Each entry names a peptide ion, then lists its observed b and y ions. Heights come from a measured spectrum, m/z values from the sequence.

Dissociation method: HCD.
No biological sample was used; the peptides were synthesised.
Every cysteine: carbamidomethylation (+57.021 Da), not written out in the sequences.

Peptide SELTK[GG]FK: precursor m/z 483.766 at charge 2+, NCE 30
[
#1 147.113 = 10 [y1]
#2 217.082 = 89 [b2]
#3 294.181 = 17 [y2]
#4 319.187 = 2 [y4^2]
#5 330.166 = 6 [b3]
#6 375.729 = 6 [y5^2]
#7 536.319 = 29 [y3]
#8 637.367 = 75 [y4]
#9 750.451 = 100 [y5]
#10 820.420 = 1 [b6]
#11 879.493 = 4 [y6]
]

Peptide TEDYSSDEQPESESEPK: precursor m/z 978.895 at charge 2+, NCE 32
[
#1 147.113 = 4 [y1]
#2 231.098 = 30 [b2]
#3 244.166 = 39 [y2]
#4 346.124 = 66 [b3]
#5 373.208 = 3 [y3]
#6 460.240 = 14 [y4]
#7 509.188 = 6 [b4]
#8 589.283 = 7 [y5]
#9 596.220 = 4 [b5]
#10 676.315 = 20 [y6]
#11 683.252 = 2 [b6]
#12 798.279 = 3 [b7]
#13 805.357 = 4 [y7]
#14 902.410 = 100 [y8]
#15 927.321 = 2 [b8]
#16 1030.469 = 8 [y9]
#17 1055.380 = 2 [b9]
#18 1159.511 = 14 [y10]
#19 1274.538 = 11 [y11]
#20 1361.570 = 21 [y12]
#21 1448.602 = 21 [y13]
#22 1611.666 = 4 [y14]
#23 1726.693 = 4 [y15]
]

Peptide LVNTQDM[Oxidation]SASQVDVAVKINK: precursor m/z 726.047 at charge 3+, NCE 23
[
#1 213.160 = 36 [b2]
#2 327.203 = 14 [b3]
#3 428.250 = 9 [b4]
#4 556.309 = 9 [b5]
#5 600.851 = 5 [y11^2]
#6 672.440 = 9 [y6]
#7 679.886 = 5 [y13^2]
#8 753.403 = 9 [y14^2]
#9 810.917 = 32 [y15^2]
#10 874.946 = 23 [y16^2]
#11 886.536 = 9 [y8]
#12 925.470 = 27 [y17^2]
#13 982.491 = 100 [y18^2]
#14 1032.026 = 5 [y19^2]
]

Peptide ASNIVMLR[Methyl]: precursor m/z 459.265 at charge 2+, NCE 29
[
#1 159.076 = 8 [b2]
#2 189.135 = 16 [y1]
#3 273.119 = 21 [b3]
#4 302.219 = 11 [y2]
#5 386.203 = 6 [b4]
#6 433.259 = 41 [y3]
#7 532.328 = 100 [y4]
#8 645.412 = 25 [y5]
#9 759.455 = 22 [y6]
#10 846.487 = 3 [y7]
]

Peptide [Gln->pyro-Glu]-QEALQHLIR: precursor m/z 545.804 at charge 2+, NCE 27
[
#1 175.119 = 31 [y1]
#2 269.677 = 7 [y4^2]
#3 288.203 = 33 [y2]
#4 312.119 = 15 [b3]
#5 333.706 = 11 [y5^2]
#6 390.248 = 13 [y6^2]
#7 401.287 = 45 [y3]
#8 425.203 = 19 [b4]
#9 425.767 = 23 [y7^2]
#10 538.346 = 100 [y4]
#11 553.262 = 7 [b5]
#12 666.405 = 44 [y5]
#13 690.321 = 19 [b6]
#14 779.489 = 7 [y6]
#15 803.405 = 19 [b7]
#16 916.489 = 18 [b8]
]

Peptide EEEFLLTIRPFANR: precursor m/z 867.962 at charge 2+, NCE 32
[
#1 175.119 = 67 [y1]
#2 259.092 = 33 [b2]
#3 289.162 = 6 [y2]
#4 360.199 = 9 [y3]
#5 388.135 = 55 [b3]
#6 437.256 = 9 [y7^2]
#7 487.780 = 12 [y8^2]
#8 535.203 = 30 [b4]
#9 544.322 = 15 [y9^2]
#10 600.864 = 15 [y10^2]
#11 604.320 = 91 [y5]
#12 648.288 = 27 [b5]
#13 674.398 = 100 [y11^2]
#14 738.920 = 88 [y12^2]
#15 760.421 = 6 [y6]
#16 761.372 = 6 [b6]
#17 803.441 = 70 [y13^2]
#18 873.505 = 6 [y7]
#19 974.553 = 9 [y8]
#20 1087.637 = 12 [y9]
#21 1131.604 = 24 [b9]
#22 1560.806 = 39 [b13]
]

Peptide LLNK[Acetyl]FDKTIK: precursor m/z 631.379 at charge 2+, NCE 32
[
#1 147.113 = 64 [y1]
#2 227.175 = 34 [b2]
#3 260.197 = 15 [y2]
#4 341.218 = 13 [b3]
#5 361.245 = 7 [y3]
#6 461.274 = 6 [y7^2]
#7 489.340 = 32 [y4]
#8 511.324 = 15 [b4]
#9 518.295 = 88 [y8^2]
#10 574.837 = 64 [y9^2]
#11 604.366 = 20 [y5]
#12 751.435 = 65 [y6]
#13 921.540 = 37 [y7]
#14 1002.562 = 26 [b8]
#15 1035.583 = 100 [y8]
#16 1148.667 = 5 [y9]
]

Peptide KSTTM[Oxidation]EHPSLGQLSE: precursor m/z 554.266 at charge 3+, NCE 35
[
#1 148.060 = 100 [y1]
#2 235.092 = 81 [y2]
#3 416.187 = 4 [b7^2]
#4 476.235 = 3 [y4]
#5 508.229 = 23 [b9^2]
#6 564.771 = 12 [b10^2]
#7 565.265 = 11 [b5]
#8 593.282 = 42 [b11^2]
#9 657.311 = 85 [b12^2]
#10 694.308 = 12 [b6]
#11 713.853 = 9 [b13^2]
#12 831.367 = 27 [b7]
#13 1185.557 = 4 [b11]
]

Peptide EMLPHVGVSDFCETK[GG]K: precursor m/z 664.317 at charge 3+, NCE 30
[
#1 147.113 = 29 [y1]
#2 261.090 = 31 [b2]
#3 389.251 = 24 [y2]
#4 390.189 = 26 [y5^2]
#5 463.724 = 21 [y6^2]
#6 490.298 = 46 [y3]
#7 521.237 = 4 [y7^2]
#8 564.753 = 13 [y8^2]
#9 608.286 = 5 [b5]
#10 619.341 = 68 [y4]
#11 692.332 = 32 [y11^2]
#12 707.354 = 7 [b6]
#13 760.862 = 27 [y12^2]
#14 764.376 = 6 [b7]
#15 779.372 = 100 [y5]
#16 809.388 = 79 [y13^2]
#17 863.444 = 7 [b8]
#18 865.930 = 35 [y14^2]
#19 926.440 = 25 [y6]
#20 931.450 = 7 [y15^2]
#21 1041.467 = 7 [y7]
#22 1065.503 = 22 [b10]
#23 1128.499 = 15 [y8]
#24 1212.572 = 9 [b11]
#25 1284.589 = 15 [y10]
#26 1383.657 = 6 [y11]
]

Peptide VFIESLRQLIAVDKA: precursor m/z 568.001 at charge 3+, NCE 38
[
#1 218.150 = 79 [y2]
#2 247.144 = 100 [b2]
#3 333.177 = 67 [y3]
#4 360.228 = 6 [b3]
#5 432.245 = 25 [y4]
#6 487.277 = 4 [b8^2]
#7 489.271 = 3 [b4]
#8 503.282 = 40 [y5]
#9 507.309 = 2 [y9^2]
#10 563.851 = 2 [y10^2]
#11 607.367 = 17 [y11^2]
#12 616.366 = 12 [y6]
#13 671.888 = 37 [y12^2]
#14 728.430 = 57 [y13^2]
#15 801.964 = 18 [y14^2]
#16 845.488 = 5 [b7]
#17 857.509 = 3 [y8]
#18 973.547 = 10 [b8]
#19 1086.631 = 6 [b9]
#20 1213.726 = 6 [y11]
#21 1270.752 = 12 [b11]
#22 1342.769 = 4 [y12]
]

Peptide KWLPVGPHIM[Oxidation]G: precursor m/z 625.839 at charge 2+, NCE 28
[
#1 223.075 = 9 [y2]
#2 315.182 = 11 [b2]
#3 336.159 = 6 [y3]
#4 412.210 = 7 [y8^2]
#5 428.266 = 40 [b3]
#6 458.264 = 10 [b8^2]
#7 468.752 = 2 [y9^2]
#8 473.218 = 2 [y4]
#9 514.806 = 6 [b9^2]
#10 561.792 = 1 [y10^2]
#11 570.270 = 6 [y5]
#12 588.323 = 8 [b10^2]
#13 624.387 = 5 [b5]
#14 627.292 = 16 [y6]
#15 681.408 = 1 [b6]
#16 726.360 = 4 [y7]
#17 823.413 = 100 [y8]
#18 915.520 = 6 [b8]
#19 936.497 = 36 [y9]
#20 1028.604 = 5 [b9]
#21 1122.576 = 15 [y10]
]